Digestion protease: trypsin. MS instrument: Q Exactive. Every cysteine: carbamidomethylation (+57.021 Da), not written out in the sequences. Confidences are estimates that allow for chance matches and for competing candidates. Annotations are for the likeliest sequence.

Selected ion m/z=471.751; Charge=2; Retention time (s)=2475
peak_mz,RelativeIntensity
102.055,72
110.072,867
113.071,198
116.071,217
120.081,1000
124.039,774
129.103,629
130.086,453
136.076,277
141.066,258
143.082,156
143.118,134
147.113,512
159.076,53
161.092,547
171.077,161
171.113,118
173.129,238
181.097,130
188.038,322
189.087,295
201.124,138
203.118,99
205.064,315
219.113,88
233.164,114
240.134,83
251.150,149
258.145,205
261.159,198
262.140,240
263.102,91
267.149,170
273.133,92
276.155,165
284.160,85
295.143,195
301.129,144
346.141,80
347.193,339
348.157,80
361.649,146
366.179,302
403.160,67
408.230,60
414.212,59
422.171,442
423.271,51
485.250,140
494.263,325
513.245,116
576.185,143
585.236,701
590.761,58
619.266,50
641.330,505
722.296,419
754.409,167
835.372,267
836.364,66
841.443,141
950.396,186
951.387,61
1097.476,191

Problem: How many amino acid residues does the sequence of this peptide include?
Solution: Length: 8 residues.

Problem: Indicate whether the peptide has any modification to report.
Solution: No, nothing to report.

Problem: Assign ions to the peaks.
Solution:
- 102.055: immonium E
- 120.081: immonium F
- 129.103: y1-H2O
- 130.086: y1-NH3
- 147.113: y1
- 161.092: a2
- 171.077: b2-H2O
- 189.087: b2
- 258.145: y2-H2O
- 276.155: y2
- 284.160: b3-H2O
- 347.193: y3
- 348.157: FAE internal
- 366.179: FFA internal
- 408.230: IFF internal
- 494.263: y4
- 641.330: y5
- 754.409: y6
- 841.443: y7

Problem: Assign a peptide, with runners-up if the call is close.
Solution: TSIFFAEK
Posterior probability: 99%
Likely interfering peptide: LGM[Oxidation]FDLHYCDK, 3+, precursor 472.21. Ions: b2 171.113, y2 262.140, y3 422.171, y4 585.236, y5 722.296, y6 835.372, y8 1097.476